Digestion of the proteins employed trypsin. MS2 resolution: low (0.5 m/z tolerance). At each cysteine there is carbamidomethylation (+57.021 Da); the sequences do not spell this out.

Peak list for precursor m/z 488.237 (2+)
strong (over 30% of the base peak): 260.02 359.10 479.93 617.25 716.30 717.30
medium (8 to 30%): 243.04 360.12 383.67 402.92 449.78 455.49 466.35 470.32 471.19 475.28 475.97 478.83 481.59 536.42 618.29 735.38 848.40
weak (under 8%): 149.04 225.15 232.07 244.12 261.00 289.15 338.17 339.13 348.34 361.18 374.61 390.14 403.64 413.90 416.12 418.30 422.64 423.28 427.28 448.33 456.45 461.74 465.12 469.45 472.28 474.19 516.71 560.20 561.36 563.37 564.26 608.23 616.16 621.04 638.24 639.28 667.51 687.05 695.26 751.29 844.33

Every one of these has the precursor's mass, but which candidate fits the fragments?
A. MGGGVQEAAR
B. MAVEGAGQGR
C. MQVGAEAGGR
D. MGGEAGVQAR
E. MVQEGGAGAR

C: MQVGAEAGGR.

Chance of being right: 0.99
Identified fragments: b2-NH3 (243.04), b2 (260.02), y3 (289.15), b3 (359.10), y4 (360.12), y4 iso1 (361.18), b4 (416.12), y9^2 (422.64), y6 (560.20), y6 iso1 (561.36), b6 (616.16), y7 (617.25), y7 iso1 (618.29), y8 (716.30), y8 iso1 (717.30), y9 (844.33)